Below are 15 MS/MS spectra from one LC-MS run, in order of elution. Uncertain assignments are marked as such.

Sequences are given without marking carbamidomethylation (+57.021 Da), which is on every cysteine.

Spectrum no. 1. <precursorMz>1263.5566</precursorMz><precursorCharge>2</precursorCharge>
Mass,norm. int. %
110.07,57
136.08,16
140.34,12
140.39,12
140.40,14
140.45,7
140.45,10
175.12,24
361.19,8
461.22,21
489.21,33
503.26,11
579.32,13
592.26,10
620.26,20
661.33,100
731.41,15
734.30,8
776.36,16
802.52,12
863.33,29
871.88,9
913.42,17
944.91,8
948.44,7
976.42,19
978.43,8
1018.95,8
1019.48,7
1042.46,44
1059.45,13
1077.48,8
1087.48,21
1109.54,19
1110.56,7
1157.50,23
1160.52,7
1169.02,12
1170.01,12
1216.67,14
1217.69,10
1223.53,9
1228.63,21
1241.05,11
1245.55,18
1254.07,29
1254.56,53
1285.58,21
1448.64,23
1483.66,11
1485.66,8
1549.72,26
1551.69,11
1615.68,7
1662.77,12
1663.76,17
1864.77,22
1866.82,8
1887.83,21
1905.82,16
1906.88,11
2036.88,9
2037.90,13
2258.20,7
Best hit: STYHMNELTYKDEHDGTAAGER picked at isotope +1 (prob. 0.99)
Modified residues: none; Backbone bonds with an ion: 17 of 21; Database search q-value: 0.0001
Labelled peaks: y1 = 175.12 | y3 = 361.19 | y5 = 503.26 | y7 = 661.33 | y8 = 776.36 | y9 = 913.42 | y10 = 1042.46 | y11 = 1157.50 | y12 = 1285.58 | y13 = 1448.64 | y15 = 1662.77 | y17 = 1905.82 | y18 = 2036.88 | y18^2+ = 1018.95 | y19^2+ = 1087.48 | y20^2+ = 1169.02 | b4 = 489.21 | b5 = 620.26 | b6 = 734.30 | b7 = 863.33 | b8 = 976.42 | b9 = 1077.48 | b12 = 1483.66 | b15 = 1864.77 | y17-H2O = 1887.83 | y17-NH3^2+ = 944.91 | y20-NH3^2+ = 1160.52 | b9-H2O = 1059.45 | a5 = 592.26 | prec-H2O^2+ = 1254.07 | prec-NH3^2+ = 1254.56 | imm H = 110.07 | imm Y = 136.08 | y15 13C = 1663.76

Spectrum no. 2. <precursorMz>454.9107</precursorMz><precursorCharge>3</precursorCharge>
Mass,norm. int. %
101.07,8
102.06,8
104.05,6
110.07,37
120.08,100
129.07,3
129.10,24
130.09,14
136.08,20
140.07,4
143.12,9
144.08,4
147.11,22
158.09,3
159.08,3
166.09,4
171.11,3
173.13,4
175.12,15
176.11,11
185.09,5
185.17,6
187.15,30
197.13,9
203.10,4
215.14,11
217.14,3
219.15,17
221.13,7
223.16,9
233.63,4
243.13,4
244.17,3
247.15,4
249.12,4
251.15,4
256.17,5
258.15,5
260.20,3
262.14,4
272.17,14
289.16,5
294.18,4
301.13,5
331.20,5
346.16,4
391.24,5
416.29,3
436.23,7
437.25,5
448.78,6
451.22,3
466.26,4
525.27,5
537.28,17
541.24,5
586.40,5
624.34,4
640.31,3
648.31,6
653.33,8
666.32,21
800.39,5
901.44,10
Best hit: VFTITGSSHAVDK picked at isotope +1 (prob. 0.60) / none of these (prob. 0.40)
Labelled peaks: y1 = 147.11 | y2 = 262.14 | y8 = 800.39 | y9 = 901.44 | y9^2+ = 451.22 | b2 = 247.15 | y1-H2O = 129.10 | y1-NH3 = 130.09 | a2 = 219.15 | imm H = 110.07 | imm F = 120.08

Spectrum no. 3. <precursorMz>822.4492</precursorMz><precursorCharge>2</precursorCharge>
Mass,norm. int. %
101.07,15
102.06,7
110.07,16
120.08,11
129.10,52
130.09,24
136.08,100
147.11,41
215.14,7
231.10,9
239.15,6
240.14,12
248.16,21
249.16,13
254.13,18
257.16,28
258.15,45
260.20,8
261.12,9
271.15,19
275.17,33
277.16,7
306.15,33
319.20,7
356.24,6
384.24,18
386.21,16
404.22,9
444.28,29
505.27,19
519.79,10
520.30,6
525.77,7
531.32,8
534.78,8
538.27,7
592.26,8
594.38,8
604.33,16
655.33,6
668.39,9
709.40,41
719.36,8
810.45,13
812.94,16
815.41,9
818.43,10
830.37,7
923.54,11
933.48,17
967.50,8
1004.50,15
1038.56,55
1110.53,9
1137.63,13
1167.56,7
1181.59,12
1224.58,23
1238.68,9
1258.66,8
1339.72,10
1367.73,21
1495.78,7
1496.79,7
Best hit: NRIPIDTIDVTEQK picked at isotope +2 (prob. 0.99)
Modified residues: none; Backbone bonds with an ion: 11 of 13; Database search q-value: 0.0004
Labelled peaks: y1 = 147.11 | y2 = 275.17 | y3 = 404.22 | y4 = 505.27 | y5 = 604.33 | y6 = 719.36 | y11 = 1258.66 | b2 = 271.15 | b3 = 384.24 | b5 = 594.38 | b6 = 709.40 | b7 = 810.45 | b8 = 923.54 | b9 = 1038.56 | b9^2+ = 519.79 | b10 = 1137.63 | b11 = 1238.68 | b12 = 1367.73 | b13 = 1495.78 | y1-H2O = 129.10 | y1-NH3 = 130.09 | y2-H2O = 257.16 | y2-NH3 = 258.15 | y3-H2O = 386.21 | y7-NH3 = 815.41 | b2-NH3 = 254.13 | a3 = 356.24 | a12 = 1339.72 | prec-NH3^2+ = 812.94 | int TI = 215.14 | int TE = 231.10 | int PIDTID = 655.33 | imm Q = 101.07 | imm E = 102.06 | b13 13C = 1496.79

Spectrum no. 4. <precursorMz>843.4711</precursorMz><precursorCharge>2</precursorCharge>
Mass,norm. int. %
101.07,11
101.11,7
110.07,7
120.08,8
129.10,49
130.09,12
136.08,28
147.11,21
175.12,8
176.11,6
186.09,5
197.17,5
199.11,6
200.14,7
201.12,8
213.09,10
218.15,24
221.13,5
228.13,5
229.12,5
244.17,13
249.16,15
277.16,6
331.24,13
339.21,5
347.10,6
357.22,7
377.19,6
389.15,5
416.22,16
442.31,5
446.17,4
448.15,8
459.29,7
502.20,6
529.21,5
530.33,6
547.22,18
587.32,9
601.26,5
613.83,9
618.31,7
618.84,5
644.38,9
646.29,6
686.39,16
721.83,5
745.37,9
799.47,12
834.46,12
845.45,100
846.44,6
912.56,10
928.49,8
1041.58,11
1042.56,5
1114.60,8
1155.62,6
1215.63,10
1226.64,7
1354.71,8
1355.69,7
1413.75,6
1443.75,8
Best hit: KLDLTNNEINAQIAK picked at isotope +1 (prob. 0.99)
Modified residues: none; Backbone bonds with an ion: 11 of 14; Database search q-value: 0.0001
Labelled peaks: y1 = 147.11 | y2 = 218.15 | y3 = 331.24 | y4 = 459.29 | y5 = 530.33 | y6 = 644.38 | y10 = 1114.60 | y11 = 1215.63 | y13 = 1443.75 | b3 = 357.22 | b8 = 928.49 | b10 = 1155.62 | b11 = 1226.64 | b11^2+ = 613.83 | b12 = 1354.71 | y1-H2O = 129.10 | y1-NH3 = 130.09 | y2-H2O = 200.14 | y2-NH3 = 201.12 | b3-H2O = 339.21 | a1 = 101.11 | prec-NH3^2+ = 834.46 | imm Q = 101.07

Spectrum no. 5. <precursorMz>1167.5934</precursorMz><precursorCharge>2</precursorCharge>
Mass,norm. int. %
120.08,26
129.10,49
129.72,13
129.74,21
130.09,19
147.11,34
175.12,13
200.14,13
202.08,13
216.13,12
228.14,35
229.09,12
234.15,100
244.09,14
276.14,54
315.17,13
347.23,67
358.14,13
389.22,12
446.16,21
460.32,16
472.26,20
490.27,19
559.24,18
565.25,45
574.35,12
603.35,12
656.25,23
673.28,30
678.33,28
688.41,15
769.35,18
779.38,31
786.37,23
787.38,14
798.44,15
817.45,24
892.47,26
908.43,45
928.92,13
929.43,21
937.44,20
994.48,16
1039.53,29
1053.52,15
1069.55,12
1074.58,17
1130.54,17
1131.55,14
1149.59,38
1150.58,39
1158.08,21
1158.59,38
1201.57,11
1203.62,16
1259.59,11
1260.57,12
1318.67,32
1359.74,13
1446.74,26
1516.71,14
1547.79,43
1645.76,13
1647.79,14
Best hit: INSDENITKDESGIENNIISK picked at isotope +1 (prob. 0.90)
Modified residues: none; Backbone bonds with an ion: 16 of 20; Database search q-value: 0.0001
Labelled peaks: y1 = 147.11 | y2 = 234.15 | y3 = 347.23 | y4 = 460.32 | y5 = 574.35 | y6 = 688.41 | y7 = 817.45 | y10 = 1074.58 | y11 = 1203.62 | y12 = 1318.67 | y13 = 1446.74 | y14 = 1547.79 | y19^2+ = 1053.52 | b2 = 228.14 | b3 = 315.17 | b5 = 559.24 | b6 = 673.28 | b7 = 786.37 | b10 = 1130.54 | b11 = 1259.59 | b14 = 1516.71 | b15 = 1645.76 | b17^2+ = 937.44 | y1-H2O = 129.10 | y1-NH3 = 130.09 | y2-H2O = 216.13 | b6-NH3 = 656.25 | b7-NH3 = 769.35 | b17-NH3^2+ = 928.92 | a2 = 200.14 | prec-H2O^2+ = 1158.08 | prec-NH3^2+ = 1158.59 | int NS = 202.08 | int NN = 229.09 | int EN = 244.09 | int ENN = 358.14 | int NSDE = 446.16 | b17-NH3^2+ 13C = 929.43

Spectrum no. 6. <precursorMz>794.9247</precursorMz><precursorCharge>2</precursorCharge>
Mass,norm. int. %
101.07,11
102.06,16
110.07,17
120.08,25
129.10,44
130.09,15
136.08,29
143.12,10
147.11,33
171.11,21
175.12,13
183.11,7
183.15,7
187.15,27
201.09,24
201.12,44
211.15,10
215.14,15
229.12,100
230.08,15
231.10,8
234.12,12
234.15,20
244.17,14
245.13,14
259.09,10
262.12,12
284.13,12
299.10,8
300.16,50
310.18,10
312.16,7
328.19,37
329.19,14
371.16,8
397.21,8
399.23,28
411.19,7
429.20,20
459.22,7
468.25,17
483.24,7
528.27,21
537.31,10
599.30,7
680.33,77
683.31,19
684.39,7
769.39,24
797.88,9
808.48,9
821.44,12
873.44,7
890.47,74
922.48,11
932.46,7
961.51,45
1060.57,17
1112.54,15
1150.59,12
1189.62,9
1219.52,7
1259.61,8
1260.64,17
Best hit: VEVAEVAPLPDASYK picked at isotope +1 (prob. 0.99)
Modified residues: none; Backbone bonds with an ion: 11 of 14; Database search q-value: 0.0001
Labelled peaks: y1 = 147.11 | y2 = 310.18 | y3 = 397.21 | y4 = 468.25 | y6 = 680.33 | y8 = 890.47 | y9 = 961.51 | y10 = 1060.57 | y11 = 1189.62 | b2 = 229.12 | b3 = 328.19 | b4 = 399.23 | b5 = 528.27 | y1-H2O = 129.10 | y1-NH3 = 130.09 | y8-NH3 = 873.44 | a2 = 201.12 | int VA-CO = 143.12 | int VA = 171.11 | int PL-CO = 183.15 | int AE = 201.09 | int PL = 211.15 | int PDA = 284.13 | int EVA = 300.16 | int PDAS = 371.16 | int EVAE = 429.20 | imm E = 102.06 | imm Y = 136.08

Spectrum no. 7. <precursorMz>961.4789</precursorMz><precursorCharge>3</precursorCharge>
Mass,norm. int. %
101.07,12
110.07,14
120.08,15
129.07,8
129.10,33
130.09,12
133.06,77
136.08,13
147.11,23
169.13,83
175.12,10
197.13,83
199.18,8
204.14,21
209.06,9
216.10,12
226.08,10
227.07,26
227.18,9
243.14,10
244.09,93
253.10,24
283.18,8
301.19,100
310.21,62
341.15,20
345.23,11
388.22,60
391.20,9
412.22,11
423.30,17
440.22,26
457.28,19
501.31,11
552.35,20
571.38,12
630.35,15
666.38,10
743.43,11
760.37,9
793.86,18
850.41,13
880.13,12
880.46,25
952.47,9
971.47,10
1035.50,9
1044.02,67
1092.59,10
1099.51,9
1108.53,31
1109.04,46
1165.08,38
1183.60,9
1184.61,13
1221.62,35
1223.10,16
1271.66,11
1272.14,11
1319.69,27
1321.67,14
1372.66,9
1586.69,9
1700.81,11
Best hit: DQPVLLEPSSAHRDEDYSVIEISPGK picked at isotope +1 (prob. 0.99)
Modified residues: none; Backbone bonds with an ion: 14 of 25; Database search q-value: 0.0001
Labelled peaks: y1 = 147.11 | y2 = 204.14 | y3 = 301.19 | y4 = 388.22 | y5 = 501.31 | y6 = 630.35 | y7 = 743.43 | y10 = 1092.59 | y19^2+ = 1044.02 | y20^2+ = 1108.53 | y21^2+ = 1165.08 | y22^2+ = 1221.62 | y24^2+ = 1319.69 | y24^3+ = 880.13 | b2 = 244.09 | b3 = 341.15 | b4 = 440.22 | b6 = 666.38 | y1-H2O = 129.10 | y1-NH3 = 130.09 | y3-H2O = 283.18 | y19-NH3^2+ = 1035.50 | b2-H2O = 226.08 | b2-NH3 = 227.07 | a2 = 216.10 | a4 = 412.22 | int PV-CO = 169.13 | int PV = 197.13 | int LL-CO = 199.18 | int LL = 227.18 | int LE = 243.14 | int PVL = 310.21 | int PVLL = 423.30 | int PVLLE = 552.35 | imm Q = 101.07 | imm H = 110.07 | imm Y = 136.08 | y24^3+ 13C = 880.46 | y20^2+ 13C = 1109.04

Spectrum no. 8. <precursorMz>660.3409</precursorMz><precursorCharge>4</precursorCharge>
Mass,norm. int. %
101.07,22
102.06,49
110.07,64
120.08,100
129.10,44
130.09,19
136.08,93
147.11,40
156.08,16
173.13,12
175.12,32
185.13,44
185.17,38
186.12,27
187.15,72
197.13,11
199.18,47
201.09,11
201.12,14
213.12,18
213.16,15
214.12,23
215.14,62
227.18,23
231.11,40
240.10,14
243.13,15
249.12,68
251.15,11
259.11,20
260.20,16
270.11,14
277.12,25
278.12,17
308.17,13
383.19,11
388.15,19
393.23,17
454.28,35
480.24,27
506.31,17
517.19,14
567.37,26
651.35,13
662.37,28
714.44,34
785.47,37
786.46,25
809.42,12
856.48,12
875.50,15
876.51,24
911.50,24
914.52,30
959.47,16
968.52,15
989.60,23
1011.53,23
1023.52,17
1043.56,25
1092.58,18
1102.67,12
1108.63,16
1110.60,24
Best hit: VLGVHMLIN(deam)DGQTHVVDSSELAFR (prob. 0.35) / VLGVHMLINDGQ(deam)THVVDSSELAFR (prob. 0.15) / VLGVHMLINDGQTHVVDSSELAFR picked at isotope +1 (prob. 0.05) / none of these (prob. 0.45)
The extra dalton could be deamidation or an isotope peak.
Labelled peaks under the best match: y1 = 175.12 | y3 = 393.23 | y7 = 809.42 | y9 = 1023.52 | b2 = 213.16 | b5 = 506.31 | a2 = 185.17 | imm Q = 101.07 | imm E = 102.06 | imm H = 110.07 | imm F = 120.08

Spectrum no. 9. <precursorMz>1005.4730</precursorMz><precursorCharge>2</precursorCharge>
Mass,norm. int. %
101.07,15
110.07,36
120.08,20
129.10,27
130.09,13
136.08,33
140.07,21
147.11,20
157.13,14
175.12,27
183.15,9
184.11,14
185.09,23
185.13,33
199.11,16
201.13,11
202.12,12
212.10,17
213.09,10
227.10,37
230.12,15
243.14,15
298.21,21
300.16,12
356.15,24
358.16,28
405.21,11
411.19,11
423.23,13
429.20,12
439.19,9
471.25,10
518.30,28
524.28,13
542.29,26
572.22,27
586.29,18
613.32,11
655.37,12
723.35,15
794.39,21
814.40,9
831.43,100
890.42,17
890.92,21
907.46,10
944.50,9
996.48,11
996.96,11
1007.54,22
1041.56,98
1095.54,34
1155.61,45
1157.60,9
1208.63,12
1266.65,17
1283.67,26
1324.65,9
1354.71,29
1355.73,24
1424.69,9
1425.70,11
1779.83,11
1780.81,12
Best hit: QTPEETDIGMIAHYFEK picked at isotope +1 (prob. 0.99)
Modified residues: none; Backbone bonds with an ion: 9 of 16; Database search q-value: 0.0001
Labelled peaks: y1 = 147.11 | y3 = 423.23 | y4 = 586.29 | y5 = 723.35 | y6 = 794.39 | y9 = 1095.54 | y10 = 1208.63 | y12 = 1424.69 | y15 = 1779.83 | y15^2+ = 890.42 | b2 = 230.12 | y1-H2O = 129.10 | y1-NH3 = 130.09 | y3-H2O = 405.21 | b2-H2O = 212.10 | b2-NH3 = 213.09 | b4-NH3 = 439.19 | a1 = 101.07 | a2 = 202.12 | int PEE = 356.15 | int PEETD = 572.22 | imm H = 110.07 | imm F = 120.08 | imm Y = 136.08 | y15^2+ 13C = 890.92 | y12 13C = 1425.70

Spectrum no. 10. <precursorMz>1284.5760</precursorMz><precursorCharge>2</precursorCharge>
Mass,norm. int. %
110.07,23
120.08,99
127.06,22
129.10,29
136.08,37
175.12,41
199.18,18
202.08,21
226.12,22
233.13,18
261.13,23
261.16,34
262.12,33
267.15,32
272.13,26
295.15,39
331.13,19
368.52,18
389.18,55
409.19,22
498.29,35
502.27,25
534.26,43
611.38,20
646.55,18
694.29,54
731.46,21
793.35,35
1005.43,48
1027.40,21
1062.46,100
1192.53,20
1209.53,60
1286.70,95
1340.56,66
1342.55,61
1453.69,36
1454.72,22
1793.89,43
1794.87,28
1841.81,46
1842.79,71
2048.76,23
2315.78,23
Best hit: FFNSETPYQIMFGPDVCGSENK picked at isotope +1 (prob. 0.99)
Modified residues: only the fixed ones; Backbone bonds with an ion: 11 of 21; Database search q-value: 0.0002
Labelled peaks: y2 = 261.16 | y5 = 534.26 | y6 = 694.29 | y7 = 793.35 | y9 = 1005.43 | y10 = 1062.46 | y11 = 1209.53 | y12 = 1340.56 | y16 = 1841.81 | b2 = 295.15 | b3 = 409.19 | y1-H2O = 129.10 | a2 = 267.15 | int NS = 202.08 | int PY-CO = 233.13 | int PY = 261.13 | int FN = 262.12 | int NSE = 331.13 | int PYQ = 389.18 | int PYQI = 502.27 | imm F = 120.08 | imm Y = 136.08

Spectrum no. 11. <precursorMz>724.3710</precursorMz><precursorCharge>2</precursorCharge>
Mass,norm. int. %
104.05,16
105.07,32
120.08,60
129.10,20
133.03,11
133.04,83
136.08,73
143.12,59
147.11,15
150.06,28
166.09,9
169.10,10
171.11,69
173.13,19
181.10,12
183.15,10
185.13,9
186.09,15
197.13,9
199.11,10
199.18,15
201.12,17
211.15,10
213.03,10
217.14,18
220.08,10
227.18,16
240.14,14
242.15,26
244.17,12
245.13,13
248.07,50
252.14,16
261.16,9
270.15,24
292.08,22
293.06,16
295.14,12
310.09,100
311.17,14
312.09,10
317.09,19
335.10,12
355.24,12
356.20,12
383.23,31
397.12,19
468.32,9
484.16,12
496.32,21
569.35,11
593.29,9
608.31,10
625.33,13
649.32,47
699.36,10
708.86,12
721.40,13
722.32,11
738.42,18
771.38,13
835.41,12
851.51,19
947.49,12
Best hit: GLANPTALLLSSCM (prob. 0.99)
Modified residues: only the fixed ones; Backbone bonds with an ion: 10 of 13; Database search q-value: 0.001; Specificity: one end was not made by the enzyme
Labelled peaks: y1 = 150.06 | y2 = 310.09 | y3 = 397.12 | y4 = 484.16 | b2 = 171.11 | b3 = 242.15 | b4 = 356.20 | b7 = 625.33 | b8 = 738.42 | b9 = 851.51 | y2-H2O = 292.08 | b7-NH3 = 608.31 | b8-NH3 = 721.40 | a2 = 143.12 | int PTA-H2O = 252.14 | int PTA = 270.15 | int SSC-H2O = 317.09 | int SSC = 335.10 | int PTAL = 383.23 | int PTALL = 496.32 | imm M = 104.05 | imm C(cam) = 133.04

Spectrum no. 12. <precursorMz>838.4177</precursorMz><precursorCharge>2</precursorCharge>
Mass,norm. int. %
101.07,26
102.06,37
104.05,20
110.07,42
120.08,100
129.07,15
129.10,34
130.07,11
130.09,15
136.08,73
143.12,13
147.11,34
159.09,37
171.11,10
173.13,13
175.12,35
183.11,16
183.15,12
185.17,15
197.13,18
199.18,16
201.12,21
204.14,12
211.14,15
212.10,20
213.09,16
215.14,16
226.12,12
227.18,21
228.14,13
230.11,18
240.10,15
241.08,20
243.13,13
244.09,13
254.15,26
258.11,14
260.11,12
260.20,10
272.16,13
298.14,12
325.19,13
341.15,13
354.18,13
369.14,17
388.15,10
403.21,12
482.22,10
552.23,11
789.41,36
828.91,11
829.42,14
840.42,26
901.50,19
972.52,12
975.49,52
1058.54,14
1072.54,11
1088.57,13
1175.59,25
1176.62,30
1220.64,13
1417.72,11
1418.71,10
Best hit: QEELSLWSWLNNR picked at isotope +1 (prob. 0.99)
Modified residues: none; Backbone bonds with an ion: 7 of 12; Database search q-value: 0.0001
Labelled peaks: y1 = 175.12 | y3 = 403.21 | y6 = 789.41 | y7 = 975.49 | y8 = 1088.57 | y9 = 1175.59 | y11 = 1417.72 | b2 = 258.11 | b2-H2O = 240.10 | b2-NH3 = 241.08 | b3-H2O = 369.14 | b4-H2O = 482.22 | a1 = 101.07 | a2 = 230.11 | prec-H2O^2+ = 828.91 | prec-NH3^2+ = 829.42 | imm E = 102.06 | imm W = 159.09

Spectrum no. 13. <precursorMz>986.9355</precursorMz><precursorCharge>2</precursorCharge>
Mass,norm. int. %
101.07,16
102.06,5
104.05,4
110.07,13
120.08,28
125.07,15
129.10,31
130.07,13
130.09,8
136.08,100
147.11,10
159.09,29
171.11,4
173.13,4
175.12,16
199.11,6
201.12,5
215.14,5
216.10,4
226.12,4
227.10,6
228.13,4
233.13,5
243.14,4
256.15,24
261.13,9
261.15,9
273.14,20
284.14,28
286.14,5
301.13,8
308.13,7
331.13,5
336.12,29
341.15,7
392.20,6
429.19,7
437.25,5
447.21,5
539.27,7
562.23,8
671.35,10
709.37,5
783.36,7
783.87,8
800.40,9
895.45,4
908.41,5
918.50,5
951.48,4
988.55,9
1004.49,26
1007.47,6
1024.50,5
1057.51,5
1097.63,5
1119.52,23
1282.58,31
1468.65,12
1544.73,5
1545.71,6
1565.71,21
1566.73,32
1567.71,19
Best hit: DGYAPWYDGFESFYVR picked at isotope +1 (prob. 0.99)
Modified residues: none; Backbone bonds with an ion: 10 of 15; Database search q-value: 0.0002
Labelled peaks: y1 = 175.12 | y3 = 437.25 | y5 = 671.35 | y6 = 800.40 | y8 = 1004.49 | y9 = 1119.52 | y10 = 1282.58 | y11 = 1468.65 | y12 = 1565.71 | y12^2+ = 783.36 | b3 = 336.12 | a3 = 308.13 | int PW-CO = 256.15 | int PW = 284.14 | int PWY = 447.21 | int PWYD = 562.23 | imm E = 102.06 | imm F = 120.08 | imm Y = 136.08 | imm W = 159.09 | y12^2+ 13C = 783.87 | y12 13C = 1566.73

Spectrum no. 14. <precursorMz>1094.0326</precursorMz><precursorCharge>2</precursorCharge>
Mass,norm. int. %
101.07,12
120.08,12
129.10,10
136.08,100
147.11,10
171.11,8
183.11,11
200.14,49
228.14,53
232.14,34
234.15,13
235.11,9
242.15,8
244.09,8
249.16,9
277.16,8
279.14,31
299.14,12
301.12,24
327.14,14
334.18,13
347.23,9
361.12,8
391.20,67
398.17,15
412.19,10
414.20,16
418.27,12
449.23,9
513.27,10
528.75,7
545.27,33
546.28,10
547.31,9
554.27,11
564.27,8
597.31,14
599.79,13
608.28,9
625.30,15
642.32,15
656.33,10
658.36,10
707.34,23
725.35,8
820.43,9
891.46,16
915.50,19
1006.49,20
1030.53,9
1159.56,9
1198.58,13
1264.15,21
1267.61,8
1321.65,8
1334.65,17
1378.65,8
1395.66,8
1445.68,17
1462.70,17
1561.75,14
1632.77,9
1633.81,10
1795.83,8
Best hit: NLYYAVQDNVDALCEALSK picked at isotope +1 (prob. 0.99)
Modified residues: only the fixed ones; Backbone bonds with an ion: 15 of 18; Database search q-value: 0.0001
Labelled peaks: y1 = 147.11 | y2 = 234.15 | y3 = 347.23 | y4 = 418.27 | y5 = 547.31 | y6 = 707.34 | y7 = 820.43 | y8 = 891.46 | y9 = 1006.49 | y12 = 1334.65 | y13 = 1462.70 | y14 = 1561.75 | y15 = 1632.77 | y16 = 1795.83 | b2 = 228.14 | b3 = 391.20 | b4 = 554.27 | b5 = 625.30 | y1-H2O = 129.10 | y13-NH3 = 1445.68 | b5-NH3 = 608.28 | a2 = 200.14 | int AV = 171.11 | int YA = 235.11 | int QD = 244.09 | int LY-CO = 249.16 | int LY = 277.16 | int YY-CO = 299.14 | int YY = 327.14 | int YAV = 334.18 | int CEA = 361.12 | int YYA = 398.17 | int AVQD = 414.20 | imm Q = 101.07 | imm Y = 136.08

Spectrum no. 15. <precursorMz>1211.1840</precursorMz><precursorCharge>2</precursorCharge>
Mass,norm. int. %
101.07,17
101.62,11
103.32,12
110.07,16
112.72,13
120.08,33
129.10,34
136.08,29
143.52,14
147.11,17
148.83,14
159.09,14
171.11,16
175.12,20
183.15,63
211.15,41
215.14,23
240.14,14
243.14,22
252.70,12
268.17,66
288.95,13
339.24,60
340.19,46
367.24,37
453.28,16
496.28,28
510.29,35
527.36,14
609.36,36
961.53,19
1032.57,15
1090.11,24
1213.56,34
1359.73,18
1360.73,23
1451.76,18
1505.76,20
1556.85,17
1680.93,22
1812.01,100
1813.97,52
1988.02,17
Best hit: ELPLGVPLEIEVVAIEKDDTKL picked at isotope +1 (prob. 0.90)
Modified residues: none; Backbone bonds with an ion: 8 of 21; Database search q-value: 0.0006
Labelled peaks: y8 = 961.53 | y9 = 1032.57 | y12 = 1359.73 | y16 = 1812.01 | b2 = 243.14 | b3 = 340.19 | b4 = 453.28 | b5 = 510.29 | b6 = 609.36 | a2 = 215.14 | int PLG = 268.17 | int PLGV = 367.24 | y12 13C = 1360.73

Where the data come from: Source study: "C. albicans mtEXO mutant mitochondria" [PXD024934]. Sampled organism(s): Candida albicans. The sample: material: isolated mitochondria; extract: FASP trypsin digest. The protease here was trypsin. Fragmentation: HCD; instrument: LTQ Orbitrap Elite.